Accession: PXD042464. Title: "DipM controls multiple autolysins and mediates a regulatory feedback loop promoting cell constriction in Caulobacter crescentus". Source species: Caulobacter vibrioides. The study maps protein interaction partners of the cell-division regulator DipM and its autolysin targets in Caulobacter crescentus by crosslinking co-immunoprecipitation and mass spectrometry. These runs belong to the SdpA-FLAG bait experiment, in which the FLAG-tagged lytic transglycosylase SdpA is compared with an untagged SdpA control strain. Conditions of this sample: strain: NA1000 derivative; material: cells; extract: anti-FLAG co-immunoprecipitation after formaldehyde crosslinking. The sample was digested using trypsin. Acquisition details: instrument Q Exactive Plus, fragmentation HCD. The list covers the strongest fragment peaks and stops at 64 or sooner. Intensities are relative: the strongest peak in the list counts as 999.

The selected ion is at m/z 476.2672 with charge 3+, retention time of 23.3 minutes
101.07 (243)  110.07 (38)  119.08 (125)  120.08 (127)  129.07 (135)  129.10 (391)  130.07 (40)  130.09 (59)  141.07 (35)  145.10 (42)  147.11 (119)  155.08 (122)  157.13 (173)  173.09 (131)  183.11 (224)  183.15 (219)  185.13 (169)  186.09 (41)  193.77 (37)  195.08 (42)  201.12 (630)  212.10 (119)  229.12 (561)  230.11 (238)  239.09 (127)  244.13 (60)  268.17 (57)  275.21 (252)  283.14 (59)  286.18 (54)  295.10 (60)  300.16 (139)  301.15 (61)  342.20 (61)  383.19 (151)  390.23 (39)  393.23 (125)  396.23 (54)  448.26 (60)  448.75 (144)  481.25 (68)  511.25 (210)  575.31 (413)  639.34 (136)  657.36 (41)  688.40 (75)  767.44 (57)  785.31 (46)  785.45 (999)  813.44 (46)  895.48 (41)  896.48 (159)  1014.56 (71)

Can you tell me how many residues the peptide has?
Residues: 13.

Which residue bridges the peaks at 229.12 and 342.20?
The difference is 113.08, which corresponds to leucine or isoleucine (L/I), residue mass 113.08.

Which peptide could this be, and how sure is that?
IDLATQPIGQDKK, probability 99%

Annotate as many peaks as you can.
785.45,y7
201.12,a2
229.12,b2
575.31,y5
129.10,y1-18
275.21,y2
101.07,imm. Q
230.11,TQ internal
511.25,PIGQD internal
157.13,LA-28 internal
185.13,LA internal
896.48,y8-17
448.75,y8-17^2
300.16,DLA internal
639.34,PIGQDK internal
173.09,AT internal
393.23,y7^2
155.08,AT-18 internal
147.11,y1
212.10,TQ-18 internal
688.40,y6
1014.56,y9
342.20,b3
448.26,y8-18^2
244.13,DK internal
130.09,y1-17
767.44,y7-18
268.17,PIG internal
396.23,QPIG internal
286.18,LAT internal
145.10,AT-28 internal
186.09,GQ internal
657.36,y12^2
390.23,y3

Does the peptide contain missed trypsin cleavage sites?
After K12; 1 in total.

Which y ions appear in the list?
y1, y2, y3, y5, y6, y7, y9 and y12.

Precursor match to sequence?
That is an error of -2.1 ppm, since the calculated m/z is 476.2682.

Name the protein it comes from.
Aconitate hydratase (acnA, A0A0H3CE29), residues 567 to 579.